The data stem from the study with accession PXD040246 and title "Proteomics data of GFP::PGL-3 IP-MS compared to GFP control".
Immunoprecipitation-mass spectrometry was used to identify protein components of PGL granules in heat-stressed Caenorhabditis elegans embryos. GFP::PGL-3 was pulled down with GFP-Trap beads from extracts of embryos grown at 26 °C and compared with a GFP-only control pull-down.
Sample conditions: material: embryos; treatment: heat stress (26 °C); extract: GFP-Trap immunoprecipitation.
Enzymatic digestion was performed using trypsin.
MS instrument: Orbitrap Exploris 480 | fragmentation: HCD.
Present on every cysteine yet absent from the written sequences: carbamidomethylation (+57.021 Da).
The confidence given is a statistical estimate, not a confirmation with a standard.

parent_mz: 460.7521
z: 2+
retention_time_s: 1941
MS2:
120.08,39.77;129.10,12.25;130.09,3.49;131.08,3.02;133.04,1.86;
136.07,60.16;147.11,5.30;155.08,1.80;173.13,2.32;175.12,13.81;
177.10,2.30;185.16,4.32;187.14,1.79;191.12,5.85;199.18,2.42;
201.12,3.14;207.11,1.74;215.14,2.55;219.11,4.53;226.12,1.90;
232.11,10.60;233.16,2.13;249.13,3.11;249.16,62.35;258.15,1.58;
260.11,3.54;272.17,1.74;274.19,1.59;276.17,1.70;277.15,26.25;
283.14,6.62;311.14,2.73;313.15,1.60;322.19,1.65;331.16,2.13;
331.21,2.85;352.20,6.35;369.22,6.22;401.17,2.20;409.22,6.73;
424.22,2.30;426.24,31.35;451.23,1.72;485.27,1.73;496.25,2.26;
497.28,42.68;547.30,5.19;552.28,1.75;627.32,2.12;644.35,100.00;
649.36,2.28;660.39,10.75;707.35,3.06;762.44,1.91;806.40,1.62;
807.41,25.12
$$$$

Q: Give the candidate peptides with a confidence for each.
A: IYFAGPPR
Match confidence: 0.99
Other possibilities: none

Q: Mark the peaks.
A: 120.08 is F immonium, 136.07 is Y immonium, 155.08 is internal GP, 175.12 is y1, 191.12 is internal FA-CO, 219.11 is internal FA, 226.12 is internal AGP, 249.16 is a2, 272.17 is y2, 277.15 is b2, 283.14 is internal YF-CO, 311.14 is internal YF, 352.20 is y3-NH3, 369.22 is y3, 409.22 is y4-NH3, 424.22 is b3, 426.24 is y4, 497.28 is y5, 552.28 is b5, 627.32 is y6-NH3, 644.35 is y6, 807.41 is y7

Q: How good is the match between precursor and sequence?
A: m/z calculated: 460.7531. Resulting error: -2.1 ppm.

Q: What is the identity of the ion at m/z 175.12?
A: The ion observed at m/z 175.12 is y1. It represents the last residue (R), charge 1+.